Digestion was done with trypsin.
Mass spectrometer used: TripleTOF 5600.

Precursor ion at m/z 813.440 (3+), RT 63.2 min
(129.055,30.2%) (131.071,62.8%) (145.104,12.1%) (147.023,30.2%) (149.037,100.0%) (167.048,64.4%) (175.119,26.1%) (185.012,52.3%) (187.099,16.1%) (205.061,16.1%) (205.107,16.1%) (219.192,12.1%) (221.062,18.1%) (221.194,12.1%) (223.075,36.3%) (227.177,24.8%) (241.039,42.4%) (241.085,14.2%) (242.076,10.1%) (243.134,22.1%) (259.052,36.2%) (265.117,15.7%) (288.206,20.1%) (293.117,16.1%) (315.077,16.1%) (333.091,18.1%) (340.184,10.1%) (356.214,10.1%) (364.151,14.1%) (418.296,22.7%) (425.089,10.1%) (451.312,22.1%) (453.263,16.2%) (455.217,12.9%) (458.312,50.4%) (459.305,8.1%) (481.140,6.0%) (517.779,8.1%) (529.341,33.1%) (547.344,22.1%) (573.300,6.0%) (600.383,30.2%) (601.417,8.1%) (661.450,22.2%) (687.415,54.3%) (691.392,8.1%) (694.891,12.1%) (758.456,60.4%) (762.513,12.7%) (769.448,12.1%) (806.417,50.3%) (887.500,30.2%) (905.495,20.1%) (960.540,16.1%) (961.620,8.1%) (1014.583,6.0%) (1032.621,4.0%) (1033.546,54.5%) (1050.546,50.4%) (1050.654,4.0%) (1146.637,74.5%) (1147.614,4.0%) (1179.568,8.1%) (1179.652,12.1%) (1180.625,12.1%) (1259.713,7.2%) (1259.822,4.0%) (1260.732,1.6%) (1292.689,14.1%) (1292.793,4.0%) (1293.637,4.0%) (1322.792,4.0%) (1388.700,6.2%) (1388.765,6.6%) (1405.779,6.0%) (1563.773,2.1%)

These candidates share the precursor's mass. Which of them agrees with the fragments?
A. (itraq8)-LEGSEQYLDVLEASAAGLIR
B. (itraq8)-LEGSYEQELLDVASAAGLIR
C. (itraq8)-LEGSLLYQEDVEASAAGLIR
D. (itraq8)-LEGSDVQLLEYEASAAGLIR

(D)

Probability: 99%
Fragment assignments: 175.119 y_1, 288.206 y_2, 458.312 y_4, 529.341 y_5, 600.383 y_6, 687.415 y_7, 758.456 y_8, 887.500 y_9, 1050.546 y_10, 1292.689 y_12, 1405.779 y_13, 418.296 b_1, 547.344 b_2, 691.392 b_4, 806.417 b_5, 905.495 b_6, 1033.546 b_7, 1146.637 b_8, 1259.713 b_9, 1388.765 b_10, 364.151 internal-YEA